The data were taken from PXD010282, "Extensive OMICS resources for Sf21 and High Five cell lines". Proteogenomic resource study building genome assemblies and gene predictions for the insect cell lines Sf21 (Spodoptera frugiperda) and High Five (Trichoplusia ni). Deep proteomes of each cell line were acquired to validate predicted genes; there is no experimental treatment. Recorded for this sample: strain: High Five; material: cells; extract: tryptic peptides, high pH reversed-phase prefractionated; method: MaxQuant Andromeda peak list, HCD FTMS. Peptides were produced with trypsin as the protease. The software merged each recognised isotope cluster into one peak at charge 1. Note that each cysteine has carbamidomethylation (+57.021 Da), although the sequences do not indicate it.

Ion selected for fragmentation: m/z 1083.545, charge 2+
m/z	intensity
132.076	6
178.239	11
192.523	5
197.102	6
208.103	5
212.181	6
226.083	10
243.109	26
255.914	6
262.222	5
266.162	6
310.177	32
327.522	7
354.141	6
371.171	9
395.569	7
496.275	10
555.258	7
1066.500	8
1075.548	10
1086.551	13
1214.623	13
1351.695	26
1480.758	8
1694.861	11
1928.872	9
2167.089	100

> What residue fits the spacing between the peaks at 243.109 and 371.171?
Here the gap is 128.062, a match for glutamine (Q) with its residue mass of 128.059.

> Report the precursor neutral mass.
The expression (m/z − 1.00728) × 2 evaluates to 2165.075 Da.

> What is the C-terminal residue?
That is lysine (K).

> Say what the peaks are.
310.177 -> y2 +YK, 496.275 -> y4 +SV, 1086.551 -> y9, 1214.623 -> y10 +K, 1351.695 -> y11 +H, 1480.758 -> y12 +E, 1694.861 -> y14 +TI, 243.109 -> b2 +NQ, 371.171 -> b3 +Q, 226.083 -> b2-NH3, 354.141 -> b3-NH3, 555.258 -> b5-H2O, 266.162 -> HK internal

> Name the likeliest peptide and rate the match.
NQQTTIEHKVDTFQSVYK (confidence 0.99)

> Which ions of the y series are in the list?
y2, y4, y9, y10, y11, y12 and y14.

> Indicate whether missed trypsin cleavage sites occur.
Count: 1. Location: after K9.